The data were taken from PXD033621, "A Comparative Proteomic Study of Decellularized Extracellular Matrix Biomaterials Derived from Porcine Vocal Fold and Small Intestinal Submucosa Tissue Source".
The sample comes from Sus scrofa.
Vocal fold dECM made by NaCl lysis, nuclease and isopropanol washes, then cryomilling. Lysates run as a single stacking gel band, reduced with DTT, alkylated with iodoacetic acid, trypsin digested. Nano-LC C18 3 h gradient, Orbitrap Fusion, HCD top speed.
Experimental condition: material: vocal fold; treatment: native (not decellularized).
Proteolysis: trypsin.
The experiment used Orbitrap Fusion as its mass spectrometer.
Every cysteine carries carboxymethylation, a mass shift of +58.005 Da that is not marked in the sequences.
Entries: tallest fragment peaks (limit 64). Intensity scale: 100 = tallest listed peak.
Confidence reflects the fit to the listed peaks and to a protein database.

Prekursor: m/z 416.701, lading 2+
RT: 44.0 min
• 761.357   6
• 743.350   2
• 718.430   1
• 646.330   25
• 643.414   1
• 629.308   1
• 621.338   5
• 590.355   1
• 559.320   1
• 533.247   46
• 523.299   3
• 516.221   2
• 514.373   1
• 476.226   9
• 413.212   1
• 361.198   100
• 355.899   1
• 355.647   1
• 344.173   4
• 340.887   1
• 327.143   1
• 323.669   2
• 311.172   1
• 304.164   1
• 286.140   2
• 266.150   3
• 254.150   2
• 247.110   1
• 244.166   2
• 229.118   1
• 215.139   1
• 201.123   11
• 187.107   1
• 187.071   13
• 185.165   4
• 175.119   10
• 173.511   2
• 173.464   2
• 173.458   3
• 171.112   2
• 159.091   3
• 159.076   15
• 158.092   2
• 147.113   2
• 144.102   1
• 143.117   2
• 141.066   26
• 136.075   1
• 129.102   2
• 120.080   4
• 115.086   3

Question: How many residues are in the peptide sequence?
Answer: Peptide length = 7 residues.

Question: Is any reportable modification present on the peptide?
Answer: The answer is no.

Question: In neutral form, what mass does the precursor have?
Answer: First m/z − 1.00728, then × 2: 831.387 Da.

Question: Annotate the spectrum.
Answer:
175.119 y1
361.198 y2
476.226 y3
533.247 y4
646.330 y5
323.669 y5++
761.357 y6
187.071 b2
158.092 y1-NH3
344.173 y2-NH3
516.221 y4-NH3
629.308 y5-NH3
743.350 y6-H2O
159.076 a2
143.117 internal LG-CO
171.112 internal LG
201.123 internal DL-CO
229.118 internal DL
286.140 internal DLG
159.091 Imm-W

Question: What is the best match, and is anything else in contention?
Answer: ADLGDWR
ID confidence: 0.99
Alternative assignments: none